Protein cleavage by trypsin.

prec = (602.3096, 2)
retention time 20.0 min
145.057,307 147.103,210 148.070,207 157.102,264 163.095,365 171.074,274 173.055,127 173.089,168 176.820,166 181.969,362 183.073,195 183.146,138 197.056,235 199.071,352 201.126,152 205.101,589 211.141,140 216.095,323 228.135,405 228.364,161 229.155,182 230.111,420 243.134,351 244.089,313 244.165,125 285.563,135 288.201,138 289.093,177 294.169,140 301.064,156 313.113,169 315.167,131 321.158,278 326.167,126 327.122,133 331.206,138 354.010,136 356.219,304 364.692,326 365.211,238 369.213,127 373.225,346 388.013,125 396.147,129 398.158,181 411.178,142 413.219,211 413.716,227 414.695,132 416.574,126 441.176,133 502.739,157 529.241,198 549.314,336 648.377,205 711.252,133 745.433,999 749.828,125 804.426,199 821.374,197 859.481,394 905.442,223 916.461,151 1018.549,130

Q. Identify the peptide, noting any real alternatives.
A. {"DGATNPVQVFR": "99%"}

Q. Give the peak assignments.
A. 745.433 y(6), 230.111 internal-GAT, 859.481 y(7), 373.225 y(6)++, 549.314 y(4), 216.095 a(3), 244.089 b(3), 648.377 y(5), 441.176 b(5)-H2O, 173.055 b(2)

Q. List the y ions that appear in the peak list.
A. y4, y5, y6 and y7.

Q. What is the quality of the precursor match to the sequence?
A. Against the calculated m/z of 602.3095, the error is +0.2 ppm.

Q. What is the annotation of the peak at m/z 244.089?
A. It is b(3) at m/z 244.089: the first 3 residues (DGA), charge 1+.